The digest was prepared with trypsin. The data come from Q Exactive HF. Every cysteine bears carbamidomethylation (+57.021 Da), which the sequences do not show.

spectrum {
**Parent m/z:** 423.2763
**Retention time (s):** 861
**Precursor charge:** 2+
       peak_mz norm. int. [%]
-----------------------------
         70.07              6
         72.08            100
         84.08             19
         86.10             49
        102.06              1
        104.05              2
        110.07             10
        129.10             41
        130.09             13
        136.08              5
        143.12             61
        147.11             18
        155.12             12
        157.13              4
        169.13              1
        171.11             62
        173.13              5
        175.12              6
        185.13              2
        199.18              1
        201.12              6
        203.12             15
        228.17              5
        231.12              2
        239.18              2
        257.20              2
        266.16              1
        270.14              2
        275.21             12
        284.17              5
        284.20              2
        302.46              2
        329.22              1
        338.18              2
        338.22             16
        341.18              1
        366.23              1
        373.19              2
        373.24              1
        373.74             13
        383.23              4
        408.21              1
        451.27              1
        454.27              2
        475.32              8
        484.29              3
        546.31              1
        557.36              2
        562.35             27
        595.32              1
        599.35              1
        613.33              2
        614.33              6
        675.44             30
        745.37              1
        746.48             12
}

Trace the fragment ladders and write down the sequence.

Precursor (2+) at m/z 423.2763: neutral mass 844.538 Da.

For the y series, read from the C-terminus and start from water plus a proton (19.018):
y1 147.11: +128.09 = K
y2 275.21: +128.10 = K
y4 475.32: +200.11 = a gap that could be L/I + S, or T + V
y5 562.35: +87.03 = S
y6 675.44: +113.09 = L/I
y7 746.48: +71.04 = A
What remains between the final y ion and the whole peptide (MH+)? 99.07 = V

Here is the b series, read from the N-terminus and starting from a proton (1.007):
b2 171.11: +170.10 = a gap that could be A + V, or G + L/I
b3 284.20: +113.09 = L/I

The steps fix VALS(200.11 Da)KK, where a mass stands for residues that they leave open. I and L are not distinguished.

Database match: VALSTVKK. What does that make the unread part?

- TV: calculated 200.116, observed 200.11
The whole peptide comes to 844.538 Da, against 844.538 measured.

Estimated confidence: confident, 99%
Annotated peaks: 72.08 immonium V; 84.08 immonium K-NH3; 86.10 immonium L/I; 129.10 y1-H2O; 130.09 y1-NH3; 143.12 a2; 147.11 y1; 157.13 AL-CO internal; 171.11 b2; 173.13 LS-CO internal; 185.13 AL internal; 201.12 LS internal; 228.17 VK internal; 257.20 y2-H2O; 275.21 y2; 284.20 b3; 329.22 y6-H2O 2+; 338.22 y6 2+; 373.74 y7 2+; 454.27 b5-H2O; 475.32 y4; 562.35 y5; 675.44 y6; 746.48 y7